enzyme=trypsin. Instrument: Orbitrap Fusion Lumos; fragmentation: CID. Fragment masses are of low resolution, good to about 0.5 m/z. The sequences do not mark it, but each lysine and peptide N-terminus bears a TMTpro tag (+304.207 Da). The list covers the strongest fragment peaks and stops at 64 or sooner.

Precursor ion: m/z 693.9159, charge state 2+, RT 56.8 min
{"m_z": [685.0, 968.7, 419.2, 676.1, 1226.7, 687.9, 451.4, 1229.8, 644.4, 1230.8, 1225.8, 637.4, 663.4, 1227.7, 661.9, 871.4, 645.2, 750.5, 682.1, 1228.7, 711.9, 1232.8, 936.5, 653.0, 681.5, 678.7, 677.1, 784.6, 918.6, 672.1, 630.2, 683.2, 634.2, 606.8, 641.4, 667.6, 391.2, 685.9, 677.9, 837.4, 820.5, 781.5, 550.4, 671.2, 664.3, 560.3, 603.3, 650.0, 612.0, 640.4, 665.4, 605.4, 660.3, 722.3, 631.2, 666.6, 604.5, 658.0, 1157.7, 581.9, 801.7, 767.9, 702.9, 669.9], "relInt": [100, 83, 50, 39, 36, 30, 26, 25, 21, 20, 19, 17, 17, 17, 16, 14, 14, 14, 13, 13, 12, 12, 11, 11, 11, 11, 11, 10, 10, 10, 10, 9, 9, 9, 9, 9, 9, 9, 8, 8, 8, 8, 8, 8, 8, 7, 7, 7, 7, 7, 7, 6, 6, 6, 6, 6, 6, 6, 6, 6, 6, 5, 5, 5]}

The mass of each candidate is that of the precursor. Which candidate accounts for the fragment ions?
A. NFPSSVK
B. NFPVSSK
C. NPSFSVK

NPSFSVK (C). The matched b and y ions number 9 for A, 5 for B and 11 for C.

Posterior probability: 0.98
Matched peaks: 391.2 is a1; 419.2 is b1; 451.4 is y1; 550.4 is y2; 603.3 is b3; 637.4 is y3; 685.0 is p-H2O 2+; 750.5 is b4; 784.6 is y4; 820.5 is b5-NH3; 837.4 is b5; 871.4 is y5; 918.6 is b6-H2O; 936.5 is b6; 968.7 is y6